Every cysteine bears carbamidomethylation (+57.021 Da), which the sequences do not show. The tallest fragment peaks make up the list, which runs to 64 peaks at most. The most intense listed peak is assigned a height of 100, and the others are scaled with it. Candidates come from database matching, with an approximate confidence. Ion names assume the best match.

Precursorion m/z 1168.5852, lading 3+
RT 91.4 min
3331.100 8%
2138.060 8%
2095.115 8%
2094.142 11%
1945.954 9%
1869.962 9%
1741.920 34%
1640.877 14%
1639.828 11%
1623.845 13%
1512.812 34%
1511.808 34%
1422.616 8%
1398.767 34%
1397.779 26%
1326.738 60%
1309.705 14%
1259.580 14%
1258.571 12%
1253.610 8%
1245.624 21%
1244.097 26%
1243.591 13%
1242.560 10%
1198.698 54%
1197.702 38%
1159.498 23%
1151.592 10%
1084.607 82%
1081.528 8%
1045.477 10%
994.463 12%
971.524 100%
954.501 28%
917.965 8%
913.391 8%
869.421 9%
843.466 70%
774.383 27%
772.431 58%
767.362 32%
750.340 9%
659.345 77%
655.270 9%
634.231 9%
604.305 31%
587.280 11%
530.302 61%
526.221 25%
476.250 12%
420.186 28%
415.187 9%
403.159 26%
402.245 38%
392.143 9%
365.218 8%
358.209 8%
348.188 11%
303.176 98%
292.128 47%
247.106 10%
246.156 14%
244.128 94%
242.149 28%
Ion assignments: [(246.156, "y2 +AR"), (303.176, "y3 +G"), (402.245, "y4 +V"), (530.302, "y5 +Q"), (659.345, "y6 +E"), (772.431, "y7 +L"), (843.466, "y8 +A"), (971.524, "y9 +Q"), (1084.607, "y10 +I"), (1197.702, "y11 +L"), (1326.738, "y12 +E"), (1397.779, "y13 +A"), (1511.808, "y14 +N"), (348.188, "b3 +ALY"), (476.250, "b4 +Q"), (604.305, "b5 +Q"), (767.362, "b6 +Y"), (1159.498, "b9 +YND"), (1258.571, "b10 +V"), (954.501, "y9-17"), (1309.705, "y12-17"), (587.280, "b5-17"), (750.340, "b6-17"), (242.149, "internal LQ"), (292.128, "internal YQ"), (420.186, "internal YQQ"), (1198.698, "y11 isotope"), (1259.580, "b10 isotope"), (1512.812, "y14 isotope")]
Candidate sequences:
* ALYQQYYNDVYTLQTQNAELIQALEQVGAR [firm]
Elemental formula: C156H239N41O51
Error: -0.9 ppm
Bond coverage: 19 of 29
Taxon: Phaeodactylum tricornutum
Neutral mass: 3502.734 Da
Residues the ladder does not order: A1-Y3, Y7-D9, Y11-Q16, A29-R30

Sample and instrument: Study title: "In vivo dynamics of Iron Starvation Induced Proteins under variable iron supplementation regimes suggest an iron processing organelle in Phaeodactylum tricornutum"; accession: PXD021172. Source organism: Phaeodactylum tricornutum. Recorded for this sample: material: cells. Digestion enzyme: trypsin. Data were collected on Q Exactive Plus.